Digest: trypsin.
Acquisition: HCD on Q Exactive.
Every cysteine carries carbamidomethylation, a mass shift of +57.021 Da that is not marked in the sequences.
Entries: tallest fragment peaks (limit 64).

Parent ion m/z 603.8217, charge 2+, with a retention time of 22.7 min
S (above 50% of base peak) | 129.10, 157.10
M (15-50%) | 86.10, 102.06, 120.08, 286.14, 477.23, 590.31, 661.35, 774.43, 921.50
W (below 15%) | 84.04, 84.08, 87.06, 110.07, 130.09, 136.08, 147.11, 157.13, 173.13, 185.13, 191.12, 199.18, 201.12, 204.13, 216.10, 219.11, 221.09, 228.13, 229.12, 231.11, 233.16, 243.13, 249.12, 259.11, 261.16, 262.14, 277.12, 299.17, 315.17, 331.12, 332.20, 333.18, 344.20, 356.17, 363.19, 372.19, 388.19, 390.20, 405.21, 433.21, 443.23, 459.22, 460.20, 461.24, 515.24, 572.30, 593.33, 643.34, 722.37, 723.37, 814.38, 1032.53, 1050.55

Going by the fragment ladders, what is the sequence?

The precursor ion at m/z 603.8217 carries charge 2+, so its neutral mass is 1205.629 Da.

The y ladder begins at 19.018 (water plus a proton) and is read from the C-terminus:
y1 147.11: +128.09 = K
y2 262.14: +115.03 = D
y3 363.19: +101.05 = T
y4 477.23: +114.04 = N
y5 590.31: +113.08 = L/I
y6 661.35: +71.04 = A
y7 774.43: +113.08 = L/I
y8 921.50: +147.07 = F
y9 1050.55: +129.05 = E
Remaining mass between the last y ion and MH+: 156.09 = a gap (could be R, or G + V, in either order)

In the b series, reading runs from the N-terminus and begins at a proton (1.007):
b? 157.10: +156.09 = a gap (could be R, or G + V, in either order)
b? 286.14: +129.04 = E
b? 433.21: +147.07 = F

So far the sequence reads <gap 156.09>EFLALNTDK, with masses in place of the unread parts. L is written for L/I.

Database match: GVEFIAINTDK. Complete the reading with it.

156.09 = GV (calculated 156.090)
Its calculated mass is 1205.629 Da, and the precursor gives 1205.629.

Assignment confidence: confident
Labelled peaks: 84.04 immonium E-H2O; 84.08 immonium K-NH3; 86.10 immonium L/I; 87.06 immonium N; 102.06 immonium E; 120.08 immonium F; 129.10 a2+; 130.09 y1-NH3+; 147.11 y1+; 157.10 b2+; 157.13 int. IA-CO; 185.13 int. IA; 201.12 int. VE-CO; 216.10 int. NT; 228.13 int. IN; 229.12 int. VE; 233.16 int. FI-CO; 249.12 int. EF-CO; 259.11 int. EF-H2O; 261.16 int. FI; 262.14 y2+; 277.12 int. EF; 286.14 b3+; 299.17 int. AIN; 331.12 int. NTD; 332.20 int. FIA; 363.19 y3+; 372.19 int. EFI-H2O; 390.20 int. EFI; 405.21 a4+; 433.21 b4+; 459.22 y4-H2O+; 460.20 y4-NH3+; 461.24 int. EFIA; 477.23 y4+; 572.30 y5-H2O+; 590.31 y5+; 643.34 y6-H2O+; 661.35 y6+; 774.43 y7+; 921.50 y8+; 1032.53 y9-H2O+; 1050.55 y9+
Probable co-eluting peptide: FAHVSTGGGASLEFLEGK/3 at m/z 602.97, with 204.13 y2+; 219.11 b2+; 333.18 y3+; 356.17 b3+; 593.33 y5+; 722.37 y6+; 814.38 b9+